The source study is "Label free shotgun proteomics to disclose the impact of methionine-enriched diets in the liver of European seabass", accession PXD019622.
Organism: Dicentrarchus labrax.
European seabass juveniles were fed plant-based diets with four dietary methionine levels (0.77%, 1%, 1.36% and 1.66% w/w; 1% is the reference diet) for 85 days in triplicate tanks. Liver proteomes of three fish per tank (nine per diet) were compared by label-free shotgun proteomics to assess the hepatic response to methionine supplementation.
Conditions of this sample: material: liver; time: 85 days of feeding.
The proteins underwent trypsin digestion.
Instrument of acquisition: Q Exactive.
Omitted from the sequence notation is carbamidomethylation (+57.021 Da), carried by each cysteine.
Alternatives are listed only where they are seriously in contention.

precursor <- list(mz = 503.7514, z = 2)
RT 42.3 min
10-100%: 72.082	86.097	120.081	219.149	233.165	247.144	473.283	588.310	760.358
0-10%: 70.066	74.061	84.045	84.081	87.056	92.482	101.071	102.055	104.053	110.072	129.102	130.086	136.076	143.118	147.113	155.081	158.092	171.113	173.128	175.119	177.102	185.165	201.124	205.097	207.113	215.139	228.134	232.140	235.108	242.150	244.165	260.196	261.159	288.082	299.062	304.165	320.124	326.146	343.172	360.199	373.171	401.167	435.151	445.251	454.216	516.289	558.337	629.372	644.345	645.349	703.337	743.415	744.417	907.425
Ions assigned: y1+ +R = 175.119, y2+ +G = 232.140, y3+ +Q = 360.199, y4+ +I = 473.283, y5+ +D = 588.310, y6+ +D = 703.337, y7+ +G = 760.358, y8+ +F = 907.425, y8++ = 454.216, b2+ +VF = 247.144, b3+ +G = 304.165, y1-NH3+ = 158.092, y3-NH3+ = 343.172, a2+ = 219.149, int. FG-CO = 177.102, int. FG = 205.097, int. IQ = 242.150, int. GDD = 288.082, int. FGD = 320.124, int. GDDI = 401.167, int. FGDD = 435.151, imm V = 72.082, imm Q-NH3 = 84.045, imm L/I = 86.097, imm Q = 101.071, imm F = 120.081
Match: VFGDDIQGR [very strong, 99%]
Precursor mass error: +0.3 ppm
Share of listed intensity explained: 80%
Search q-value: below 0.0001
From protein: MOSC domain-containing protein (marc1, A0A8C4NRI8)
Measured neutral mass: 1005.488 Da
Residues whose order the peaks leave open: none